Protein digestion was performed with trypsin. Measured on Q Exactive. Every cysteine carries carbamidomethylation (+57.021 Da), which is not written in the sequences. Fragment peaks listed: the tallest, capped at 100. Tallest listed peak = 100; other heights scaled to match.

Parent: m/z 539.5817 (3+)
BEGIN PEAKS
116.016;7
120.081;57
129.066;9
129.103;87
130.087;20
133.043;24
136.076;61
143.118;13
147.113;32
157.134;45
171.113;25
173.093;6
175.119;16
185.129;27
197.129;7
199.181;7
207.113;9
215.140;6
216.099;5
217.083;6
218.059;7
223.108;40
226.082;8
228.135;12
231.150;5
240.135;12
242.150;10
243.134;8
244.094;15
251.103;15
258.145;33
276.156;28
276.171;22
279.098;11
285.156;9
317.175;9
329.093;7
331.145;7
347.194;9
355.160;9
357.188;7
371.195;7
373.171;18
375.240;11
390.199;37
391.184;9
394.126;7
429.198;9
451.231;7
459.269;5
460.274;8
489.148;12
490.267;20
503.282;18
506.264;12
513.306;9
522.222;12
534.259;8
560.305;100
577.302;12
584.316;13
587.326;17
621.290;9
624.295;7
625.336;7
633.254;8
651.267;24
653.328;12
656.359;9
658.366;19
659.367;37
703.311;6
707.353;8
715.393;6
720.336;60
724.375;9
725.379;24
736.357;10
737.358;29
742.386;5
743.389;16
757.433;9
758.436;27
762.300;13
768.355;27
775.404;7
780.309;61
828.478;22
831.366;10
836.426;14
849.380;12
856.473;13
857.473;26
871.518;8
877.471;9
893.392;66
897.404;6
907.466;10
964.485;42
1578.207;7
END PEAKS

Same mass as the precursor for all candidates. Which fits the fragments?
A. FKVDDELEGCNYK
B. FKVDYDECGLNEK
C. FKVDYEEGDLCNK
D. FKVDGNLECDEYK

The answer is B. Number of matched b and y ions: 4 for A, 13 for B, 5 for C and 4 for D.

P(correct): 99%
Annotation: [(147.113, "y1 +K"), (276.156, "y2 +E"), (390.199, "y3 +N"), (503.282, "y4 +L"), (560.305, "y5 +G"), (720.336, "y6 +C"), (849.380, "y7 +E"), (276.171, "b2 +FK"), (375.240, "b3 +V"), (490.267, "b4 +D"), (653.328, "b5 +Y"), (768.355, "b6 +D"), (897.404, "b7 +E"), (129.103, "y1-H2O"), (130.087, "y1-NH3"), (258.145, "y2-H2O"), (373.171, "y3-NH3"), (703.311, "y6-NH3"), (831.366, "y7-H2O"), (625.336, "a5"), (285.156, "int. GLN"), (331.145, "int. CGL"), (394.126, "int. DYD"), (506.264, "int. KVDY"), (120.081, "imm F"), (133.043, "imm C(cam)"), (136.076, "imm Y")]
Further peaks fit a co-eluting peptide: ALIEEMDEK (2+, m/z 539.26): b2 185.129, y3 391.184, y4 522.222, y5 651.267, y6 780.309, y7 893.392